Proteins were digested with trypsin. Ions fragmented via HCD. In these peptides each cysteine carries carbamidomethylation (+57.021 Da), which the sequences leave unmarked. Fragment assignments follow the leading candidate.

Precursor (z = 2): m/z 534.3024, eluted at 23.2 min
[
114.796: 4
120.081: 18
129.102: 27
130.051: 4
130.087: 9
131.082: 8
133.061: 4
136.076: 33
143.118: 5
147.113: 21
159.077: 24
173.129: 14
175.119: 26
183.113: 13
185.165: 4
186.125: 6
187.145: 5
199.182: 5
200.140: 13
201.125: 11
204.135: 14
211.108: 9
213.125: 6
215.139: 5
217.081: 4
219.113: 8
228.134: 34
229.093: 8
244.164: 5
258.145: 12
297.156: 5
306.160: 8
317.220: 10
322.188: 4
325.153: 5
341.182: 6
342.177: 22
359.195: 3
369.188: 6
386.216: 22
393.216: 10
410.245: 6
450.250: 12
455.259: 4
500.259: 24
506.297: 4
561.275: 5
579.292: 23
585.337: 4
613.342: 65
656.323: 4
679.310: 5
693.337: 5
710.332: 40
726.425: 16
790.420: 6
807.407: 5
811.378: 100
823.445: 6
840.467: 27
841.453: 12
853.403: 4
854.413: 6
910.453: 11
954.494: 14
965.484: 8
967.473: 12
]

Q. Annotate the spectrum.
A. 175.119 y1 | 386.216 y3 | 500.259 y4 | 613.342 y5 | 726.425 y6 | 840.467 y7 | 228.134 b2 | 342.177 b3 | 455.259 b4 | 369.188 y3-NH3 | 823.445 y7-NH3 | 211.108 b2-NH3 | 325.153 b3-NH3 | 200.140 a2

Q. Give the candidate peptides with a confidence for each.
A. LNNILNPNR (very strong, 99%)
Likely co-fragmented peptide: TGVTMEQFR, charge 2, m/z 534.76; its peaks: 159.077 b2 | 258.145 b3 | 322.188 y2 | 359.195 b4 | 450.250 y3 | 579.292 y4 | 710.332 y5 | 811.378 y6 | 967.473 y8